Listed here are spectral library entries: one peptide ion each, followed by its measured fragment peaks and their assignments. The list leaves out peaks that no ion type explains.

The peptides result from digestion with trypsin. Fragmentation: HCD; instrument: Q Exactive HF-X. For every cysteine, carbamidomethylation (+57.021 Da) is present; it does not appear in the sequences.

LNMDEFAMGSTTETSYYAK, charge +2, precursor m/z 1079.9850
120.083 <80> (Imm-F); 129.104 <78> (y1-H2O+); 136.078 <90> (Imm-Y); 147.115 <99> (y1+)
200.142 <86> (a2+); 201.126 <98> (y2-NH3+); 211.111 <82> (b2-NH3+); 218.153 <167> (y2+)
228.138 <615> (b2+); 245.080 <110> (internal DE); 246.094 <122> (internal NM); 247.078 <72> (internal MD)
277.122 <76> (internal EF); 359.179 <96> (b3+); 361.122 <117> (internal NMD); 376.122 <157> (internal MDE)
381.220 <273> (y3+); 392.150 <149> (internal DEF); 457.180 <91> (b4-NH3+); 463.187 <106> (internal DEFA)
474.211 <175> (b4+); 490.165 <141> (internal NMDE); 523.191 <75> (internal MDEF); 544.284 <164> (y4+)
586.228 <83> (b5-NH3+); 603.258 <123> (b5+); 631.319 <214> (y5+); 732.370 <225> (y6+)
750.318 <82> (b6+); 804.335 <113> (b7-NH3+); 821.367 <151> (b7+); 861.413 <86> (y7+)
962.460 <163> (y8+); 1063.508 <215> (y9+); 1150.541 <228> (y10+); 1207.565 <999> (y11+)
1338.609 <575> (y12+); 1409.643 <488> (y13+); 1556.721 <226> (y14+)
Estimated confidence: secure, 99%

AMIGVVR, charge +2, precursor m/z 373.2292
104.055 <48> (Imm-M); 129.104 <942> (internal GV-CO); 143.120 <66> (internal IG-CO); 157.099 <24> (internal GV)
158.094 <22> (y1-NH3+); 171.115 <37> (internal IG); 175.093 <650> (a2+); 175.120 <187> (y1+)
203.088 <318> (b2+); 217.140 <106> (internal MI-CO); 245.134 <33> (internal MI); 256.170 <20> (internal GVV)
257.165 <93> (y2-NH3+); 270.185 <64> (internal IGV); 272.188 <37> (y5++); 274.192 <52> (y2+)
413.256 <31> (y4-NH3+); 430.284 <902> (y4+); 526.343 <39> (y5-NH3+); 543.369 <999> (y5+)
674.411 <50> (y6+)
Estimated confidence: secure, 98%

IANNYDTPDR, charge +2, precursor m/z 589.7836
136.078 <289> (Imm-Y); 157.136 <668> (a2+); 175.122 <507> (y1+); 185.131 <571> (b2+)
186.090 <163> (internal AN); 229.097 <290> (internal NN); 299.177 <173> (b3+); 300.134 <90> (internal ANN)
370.179 <101> (y3-NH3+); 387.205 <595> (y3+); 392.161 <88> (internal NNY); 396.190 <116> (b4-NH3+)
488.254 <958> (y4+); 489.205 <96> (y8-NH3++); 585.274 <81> (y5-H2O+); 603.282 <999> (y5+)
766.348 <659> (y6+); 863.361 <97> (y7-NH3+); 880.392 <506> (y7+); 977.411 <243> (y8-NH3+)
994.438 <835> (y8+); 1048.447 <200> (y9-NH3+); 1065.473 <553> (y9+)
Estimated confidence: secure, 99%

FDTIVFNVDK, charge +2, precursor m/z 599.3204
120.083 <999> (Imm-F); 129.104 <175> (y1-H2O+); 130.089 <109> (y1-NH3+); 147.115 <215> (y1+)
235.111 <255> (a2+); 263.106 <376> (b2+); 346.145 <162> (b3-H2O+); 361.189 <125> (internal VFN)
364.155 <191> (b3+); 475.258 <127> (y4+); 622.329 <339> (y5+); 721.398 <504> (y6+)
834.486 <140> (y7+); 935.533 <207> (y8+); 1050.562 <92> (y9+)
Estimated confidence: secure, 99%